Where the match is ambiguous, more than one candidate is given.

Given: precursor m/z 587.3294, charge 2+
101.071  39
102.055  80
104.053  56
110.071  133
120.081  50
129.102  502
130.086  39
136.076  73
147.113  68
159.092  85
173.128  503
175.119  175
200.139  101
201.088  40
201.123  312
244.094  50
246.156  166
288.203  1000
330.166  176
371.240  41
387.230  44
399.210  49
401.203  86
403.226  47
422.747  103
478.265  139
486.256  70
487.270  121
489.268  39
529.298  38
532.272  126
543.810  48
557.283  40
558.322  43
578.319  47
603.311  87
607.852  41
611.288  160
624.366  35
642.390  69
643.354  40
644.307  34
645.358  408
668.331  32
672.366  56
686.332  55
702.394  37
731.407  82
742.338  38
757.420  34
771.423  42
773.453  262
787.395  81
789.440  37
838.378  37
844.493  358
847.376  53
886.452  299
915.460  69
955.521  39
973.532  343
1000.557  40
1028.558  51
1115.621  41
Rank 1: SLEAKLEDIR (0.99)
Modified residues: none
Elemental formula: C50H88N14O18
Theoretical neutral mass: 1172.6401 Da
Precursor error: +3.5 ppm
Explained intensity: 66%
Bond coverage: 9 of 9
Source protein: LicD family protein (Amuc_1746, B2UMK8)
Protein positions: 37-46
Measured neutral mass: 1172.644 Da
Order not fixed by the main ion series: none
Peak identities:
y1 +R 175.119
y2 +I 288.203
y3 +D 403.226
y4 +E 532.272
y5 +L 645.358
y6 +K 773.453
y6++ 387.230
y7 +A 844.493
y7++ 422.747
y8 +E 973.532
y8++ 487.270
y9++ +L 543.810
b2 +SL 201.123
b3 +E 330.166
b4 +A 401.203
b5 +K 529.298
b7 +LE 771.423
b8 +D 886.452
y8-H2O 955.521
y8-H2O++ 478.265
b6-H2O 624.366
a2 173.128
p-H2O++ 578.319
int(AK) 200.139
int(EA) 201.088
int(KLED) 486.256
Imm-E 102.055

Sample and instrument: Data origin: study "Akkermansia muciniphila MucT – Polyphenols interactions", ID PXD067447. Organism: Akkermansia muciniphila ATCC BAA-835. Proteins were proteolysed with trypsin. Spectra from Orbitrap Exploris 480, fragmentation method HCD.